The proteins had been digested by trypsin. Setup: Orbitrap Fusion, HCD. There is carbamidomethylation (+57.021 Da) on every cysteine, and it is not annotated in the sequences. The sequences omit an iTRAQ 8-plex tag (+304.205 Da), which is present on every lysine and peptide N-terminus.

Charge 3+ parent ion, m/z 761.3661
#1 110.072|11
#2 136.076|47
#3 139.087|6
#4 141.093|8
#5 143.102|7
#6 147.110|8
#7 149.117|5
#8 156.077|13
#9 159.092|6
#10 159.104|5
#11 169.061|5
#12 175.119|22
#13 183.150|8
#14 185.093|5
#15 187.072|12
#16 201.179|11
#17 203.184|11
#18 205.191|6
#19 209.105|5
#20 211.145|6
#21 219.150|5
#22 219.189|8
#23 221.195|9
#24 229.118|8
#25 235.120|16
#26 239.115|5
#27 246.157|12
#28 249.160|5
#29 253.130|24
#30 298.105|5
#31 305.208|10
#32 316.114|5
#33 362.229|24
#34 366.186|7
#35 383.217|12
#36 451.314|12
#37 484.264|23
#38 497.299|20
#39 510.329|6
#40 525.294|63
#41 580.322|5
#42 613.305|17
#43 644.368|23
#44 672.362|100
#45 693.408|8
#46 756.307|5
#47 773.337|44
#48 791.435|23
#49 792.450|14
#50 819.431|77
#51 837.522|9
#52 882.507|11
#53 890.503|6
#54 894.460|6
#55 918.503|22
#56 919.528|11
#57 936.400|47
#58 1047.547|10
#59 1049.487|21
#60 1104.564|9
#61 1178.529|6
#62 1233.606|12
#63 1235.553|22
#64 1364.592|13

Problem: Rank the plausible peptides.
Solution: GYFFVEGELYCETHAR
Estimated confidence: secure, 99%
Lower-ranked matches: none close

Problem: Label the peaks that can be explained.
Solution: [(110.07, "immonium H"), (136.08, "immonium Y"), (169.06, "internal EG-18"), (175.12, "y1"), (187.07, "internal EG"), (209.11, "internal HA"), (229.12, "internal VE"), (239.12, "internal TH"), (246.16, "y2"), (298.11, "internal EGE-18"), (316.11, "internal EGE"), (366.19, "y3-17"), (383.22, "y3"), (484.26, "y4"), (497.30, "a2"), (525.29, "b2"), (613.31, "y5"), (644.37, "a3"), (672.36, "b3"), (756.31, "y6-17"), (773.34, "y6"), (791.44, "a4"), (819.43, "b4"), (890.50, "a5"), (918.50, "b5"), (936.40, "y7"), (1047.55, "b6"), (1049.49, "y8"), (1104.56, "b7"), (1178.53, "y9"), (1233.61, "b8"), (1235.55, "y10"), (1364.59, "y11")]